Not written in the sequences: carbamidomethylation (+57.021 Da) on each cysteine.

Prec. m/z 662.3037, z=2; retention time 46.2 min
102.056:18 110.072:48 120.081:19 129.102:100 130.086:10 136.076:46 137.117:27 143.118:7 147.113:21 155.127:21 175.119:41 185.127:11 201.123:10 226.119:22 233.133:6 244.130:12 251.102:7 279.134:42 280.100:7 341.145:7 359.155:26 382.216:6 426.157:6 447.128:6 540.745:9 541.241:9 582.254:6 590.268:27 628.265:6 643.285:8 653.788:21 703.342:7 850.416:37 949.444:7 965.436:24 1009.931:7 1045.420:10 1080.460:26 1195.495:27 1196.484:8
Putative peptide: KDN[Deamidated]DFIYHDR
ID confidence: confident, 99%
Calculated mass: 1322.5891 Da
Share of listed intensity explained: 53%
Backbone bonds with an ion: 7 of 9
Protein match: Programmed cell death 6-interacting protein (PDCD6IP, Q8WUM4)
Species: Homo sapiens
Matched peaks: 110.072 -> imm(H), 120.081 -> imm(F), 136.076 -> imm(Y), 175.119 -> y1, 226.119 -> b2-18, 244.130 -> b2, 341.145 -> b3-18, 359.155 -> b3, 540.745 -> y8^2, 541.241 -> y8^2 13C, 590.268 -> y4, 653.788 -> p-17^2, 703.342 -> y5, 850.416 -> y6, 965.436 -> y7, 1080.460 -> y8, 1195.495 -> y9

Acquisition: The sample was obtained from Homo sapiens. FFPE slices deparaffinised, lysed in SDS/DTT, mixed with super-SILAC standard, FASP trypsin digestion, six-fraction SAX (pH 11–3), C18 StageTips; nanoLC on 50 cm C18 column, Q Exactive data-dependent HCD (top10 batch 1, top5 batch 2). Conditions of this sample: material: formalin-fixed paraffin-embedded tumor tissue; clinical group: diffuse large B-cell lymphoma; mixed: patient tumor and super-SILAC cell line standard; extract: tryptic peptides, strong anion exchange fractionation. The protease here was trypsin. Peptide fragmentation: HCD.